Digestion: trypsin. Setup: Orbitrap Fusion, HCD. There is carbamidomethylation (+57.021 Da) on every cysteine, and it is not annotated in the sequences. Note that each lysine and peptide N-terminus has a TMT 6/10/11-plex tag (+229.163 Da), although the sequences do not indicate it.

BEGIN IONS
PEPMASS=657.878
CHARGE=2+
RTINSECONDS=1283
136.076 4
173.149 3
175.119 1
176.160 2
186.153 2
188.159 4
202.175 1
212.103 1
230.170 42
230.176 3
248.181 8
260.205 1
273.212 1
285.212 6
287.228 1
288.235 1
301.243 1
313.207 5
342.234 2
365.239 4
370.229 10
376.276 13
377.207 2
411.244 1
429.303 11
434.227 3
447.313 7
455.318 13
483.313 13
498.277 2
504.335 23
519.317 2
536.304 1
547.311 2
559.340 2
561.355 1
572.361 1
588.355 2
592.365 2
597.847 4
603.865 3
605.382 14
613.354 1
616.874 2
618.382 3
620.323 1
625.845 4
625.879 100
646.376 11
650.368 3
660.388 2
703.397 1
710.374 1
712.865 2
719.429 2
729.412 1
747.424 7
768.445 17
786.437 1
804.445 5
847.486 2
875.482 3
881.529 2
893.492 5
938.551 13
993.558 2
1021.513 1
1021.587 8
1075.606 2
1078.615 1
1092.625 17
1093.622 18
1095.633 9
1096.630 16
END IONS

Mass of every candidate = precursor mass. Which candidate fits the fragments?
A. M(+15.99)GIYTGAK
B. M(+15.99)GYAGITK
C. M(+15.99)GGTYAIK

A, which is M(+15.99)GIYTGAK. Count the b and y ions that match: 11 for A, 5 for B and 5 for C.

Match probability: 99%
Marked peaks:
625.879  prec-CH4SO^2+
230.170  whole tag
504.335  y(3)
768.445  y(5)
605.382  y(4)
483.313  b(3)-CH4SO
376.276  y(1)
938.551  y(7)
429.303  y(2)-H2O
646.376  b(4)-CH4SO
370.229  b(2)-CH4SO
747.424  b(5)-CH4SO
447.313  y(2)
804.445  b(6)-CH4SO
136.076  imm. Y
875.482  b(7)-CH4SO
434.227  b(2)
519.317  a(3)
881.529  y(6)
377.207  b(1)
547.311  b(3)
588.355  y(4)-NH3
710.374  b(4)